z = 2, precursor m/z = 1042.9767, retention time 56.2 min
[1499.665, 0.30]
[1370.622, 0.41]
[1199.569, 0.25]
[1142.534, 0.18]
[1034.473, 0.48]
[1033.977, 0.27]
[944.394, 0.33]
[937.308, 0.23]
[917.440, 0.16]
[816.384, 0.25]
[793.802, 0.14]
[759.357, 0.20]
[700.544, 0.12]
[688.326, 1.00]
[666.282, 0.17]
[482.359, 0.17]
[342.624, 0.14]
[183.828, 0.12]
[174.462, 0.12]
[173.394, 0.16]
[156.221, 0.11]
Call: QSGAELEGNGPQTGAPAEESR 90%
Elemental formula: C83H133N27O36; Calculated monoisotopic mass: 2083.9407 Da; Precursor mass error: -0.9 ppm; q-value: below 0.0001; Neutral mass: 2083.939 Da
Marked peaks: 688.326 (y6) | 759.357 (y7) | 816.384 (y8) | 917.440 (y9) | 1033.977 (parent-H2O^2+) | 1034.473 (parent-NH3^2+) | 1142.534 (y11) | 1199.569 (y12) | 1370.622 (y14) | 1499.665 (y15)

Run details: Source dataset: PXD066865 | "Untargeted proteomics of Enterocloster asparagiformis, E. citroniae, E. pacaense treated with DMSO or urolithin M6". Sample details: material: cell lysate; treatment: vehicle (DMSO); time: 4 h. Digested with trypsin. Instrument: Orbitrap Fusion.